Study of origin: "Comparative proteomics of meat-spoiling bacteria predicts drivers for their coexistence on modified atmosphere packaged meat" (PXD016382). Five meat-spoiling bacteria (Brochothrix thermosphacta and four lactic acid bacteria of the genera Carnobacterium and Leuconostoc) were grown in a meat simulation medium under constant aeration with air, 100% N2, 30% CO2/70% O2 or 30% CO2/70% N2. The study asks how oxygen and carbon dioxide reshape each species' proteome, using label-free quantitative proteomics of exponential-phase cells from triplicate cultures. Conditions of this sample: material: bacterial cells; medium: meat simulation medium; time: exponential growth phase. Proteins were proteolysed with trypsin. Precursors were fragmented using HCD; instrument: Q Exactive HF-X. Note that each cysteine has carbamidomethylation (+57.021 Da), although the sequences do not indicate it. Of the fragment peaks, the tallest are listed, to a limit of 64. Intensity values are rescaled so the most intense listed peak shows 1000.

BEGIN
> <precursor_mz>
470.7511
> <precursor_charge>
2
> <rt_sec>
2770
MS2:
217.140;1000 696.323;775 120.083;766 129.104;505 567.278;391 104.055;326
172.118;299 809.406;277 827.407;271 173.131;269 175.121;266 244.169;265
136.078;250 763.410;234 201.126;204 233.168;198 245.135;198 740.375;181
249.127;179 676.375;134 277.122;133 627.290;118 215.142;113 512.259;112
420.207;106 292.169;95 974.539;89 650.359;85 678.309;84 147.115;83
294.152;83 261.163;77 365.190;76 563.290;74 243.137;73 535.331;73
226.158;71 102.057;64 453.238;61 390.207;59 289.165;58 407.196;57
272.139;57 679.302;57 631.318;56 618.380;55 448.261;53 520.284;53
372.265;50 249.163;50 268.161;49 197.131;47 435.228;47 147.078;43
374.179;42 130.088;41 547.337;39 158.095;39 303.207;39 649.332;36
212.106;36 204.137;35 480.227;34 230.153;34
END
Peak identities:
| m/z | ion |
|---|---|
| 147.115 | y1 +K |
| 294.152 | y2 +M[Oxidation] |
| 365.190 | y3 +A |
| 512.259 | y4 +F |
| 627.290 | y5 +D |
| 740.375 | y6 +L |
| 827.407 | y7 +S |
| 201.126 | b2 +IS |
| 129.104 | y1-H2O |
| 130.088 | y1-NH3 |
| 230.153 | y2-CH4SO |
| 277.122 | y2-NH3 |
| 448.261 | y4-CH4SO |
| 563.290 | y5-CH4SO |
| 676.375 | y6-CH4SO |
| 763.410 | y7-CH4SO |
| 173.131 | a2 |
| 104.055 | imm. M |
| 120.083 | imm. F |
Proposed peptides:
1) ISLDFAM[Oxidation]K 99%
Precursor error: +15.0 ppm; Explained intensity: 38%; Cleavages seen: 7 of 7; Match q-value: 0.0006; From protein: TetR/AcrR family transcriptional regulator (RAK27_08255, A0AAW9JSY9); Protein positions: 115-122; Species: Carnobacterium maltaromaticum; Residues the ladder does not order: none
Likely co-fragmented peptide: MLEFMNR/2 at m/z 470.73, with y1 175.121, b2 245.135, y2 289.165, b3 374.179, y3 420.207, y4 567.278, y5 696.323, y6 809.406